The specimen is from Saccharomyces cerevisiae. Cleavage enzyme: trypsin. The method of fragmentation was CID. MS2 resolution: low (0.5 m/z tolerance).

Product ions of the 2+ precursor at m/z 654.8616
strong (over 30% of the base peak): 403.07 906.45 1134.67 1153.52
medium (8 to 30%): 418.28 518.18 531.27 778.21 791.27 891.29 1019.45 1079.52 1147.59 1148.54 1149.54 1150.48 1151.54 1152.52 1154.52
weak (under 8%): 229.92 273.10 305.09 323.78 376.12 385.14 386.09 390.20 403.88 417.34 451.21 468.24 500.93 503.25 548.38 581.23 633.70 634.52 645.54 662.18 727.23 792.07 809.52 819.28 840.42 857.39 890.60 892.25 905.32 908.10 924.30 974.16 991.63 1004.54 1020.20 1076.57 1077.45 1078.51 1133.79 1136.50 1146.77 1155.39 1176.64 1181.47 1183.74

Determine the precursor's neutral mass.
Taking the proton mass 1.00728 off the m/z and then multiplying by 2 gives 1307.709 Da.

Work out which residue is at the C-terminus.
It is arginine (R).

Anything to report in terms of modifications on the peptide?
Yes - an iTRAQ 8-plex tag on the N-terminus.

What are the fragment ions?
y3 = 403.07, y4 = 518.18, y6 = 778.21, y7 = 891.29, b1 = 418.28, b2 = 531.27, b3 = 662.18, b4 = 791.27, b5 = 906.45, b6 = 1019.45, b7 = 1134.67, y2-NH3 = 273.10, a1 = 390.20, y3 iso1 = 403.88, y7 iso1 = 892.25

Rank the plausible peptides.
#1 (itraq8)-LIMEDIDR | 99%